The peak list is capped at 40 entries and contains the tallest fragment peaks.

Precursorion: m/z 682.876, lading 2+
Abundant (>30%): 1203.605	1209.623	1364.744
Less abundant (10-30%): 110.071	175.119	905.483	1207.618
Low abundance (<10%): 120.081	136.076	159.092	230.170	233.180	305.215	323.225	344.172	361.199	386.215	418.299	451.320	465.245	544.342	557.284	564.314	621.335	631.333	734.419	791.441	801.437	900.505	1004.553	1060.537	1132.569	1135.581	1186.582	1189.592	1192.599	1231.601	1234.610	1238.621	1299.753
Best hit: (tmtpro)-C(cam)VGLGNVWR
Probability: 99%
Elemental formula: C54[13C]7H98N16[15N]2O15S
Calculated monoisotopic mass: 1363.7355 Da
Matched intensity: 37%
Bond coverage: 8 of 8
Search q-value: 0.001
Precursor neutral mass: 1363.737 Da
Cleavage: one end was not made by the enzyme
Order not fixed by the main ion series: none
Ion assignments: {"prec": 1364.74, "y1": 175.12, "b6": 905.48, "imm. W": 159.09, "b7": 1004.55, "y7": 801.44, "y8": 900.51, "b3": 621.34, "b1": 465.25, "whole tag": 305.22, "b5": 791.44, "y2-NH3": 344.17, "b4": 734.42, "b2": 564.31, "y2": 361.20, "y4-NH3": 557.28, "y5": 631.33}

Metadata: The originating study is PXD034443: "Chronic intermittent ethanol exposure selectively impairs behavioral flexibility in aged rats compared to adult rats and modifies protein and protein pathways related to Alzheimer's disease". Taxonomy: Rattus norvegicus. Recorded for this sample: material: hippocampus; time: young adult (8 weeks old at start); tmt mix: ethanol gavage and water gavage rats; fraction: 12. The digesting enzyme was trypsin. The measurements were made on Q Exactive HF.